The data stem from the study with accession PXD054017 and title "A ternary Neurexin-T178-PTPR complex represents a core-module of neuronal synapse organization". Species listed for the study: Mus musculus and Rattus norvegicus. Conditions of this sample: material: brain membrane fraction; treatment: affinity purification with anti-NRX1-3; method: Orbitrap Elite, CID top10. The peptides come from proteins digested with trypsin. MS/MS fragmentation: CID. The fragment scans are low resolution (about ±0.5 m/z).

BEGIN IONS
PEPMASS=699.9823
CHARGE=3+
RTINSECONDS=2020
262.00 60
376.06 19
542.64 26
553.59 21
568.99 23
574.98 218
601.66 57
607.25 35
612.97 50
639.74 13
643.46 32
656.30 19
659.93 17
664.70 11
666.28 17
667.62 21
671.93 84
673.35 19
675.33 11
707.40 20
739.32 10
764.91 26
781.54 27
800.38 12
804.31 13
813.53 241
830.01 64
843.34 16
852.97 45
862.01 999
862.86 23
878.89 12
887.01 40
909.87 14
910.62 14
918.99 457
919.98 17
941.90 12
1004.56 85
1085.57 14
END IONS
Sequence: TC(+57.02)NPPDAGPM(+15.99)VVHC(+57.02)SAGVGR, highly likely
PTMs: carbamidomethylation on C2, oxidation on M10 and carbamidomethylation on C14
Calculated mass: 2096.9190 Da
Error: +2.9 ppm
Intensity explained: 78%
Bond coverage: 7 of 19
Observed mass: 2096.925 Da
Order taken from the database: T1-C2, P9-R20
Fragment assignments: b2 (262.00), y16^3+ (542.64), y17^3+ (574.98), y18^3+ (612.97), y12^2+ (643.46), y13^2+ (671.93), y14^2+ (707.40), y15^2+ (764.91), y16^2+ (813.53), y17-H2O^2+ (852.97), y17^2+ (862.01), y18^2+ (918.99)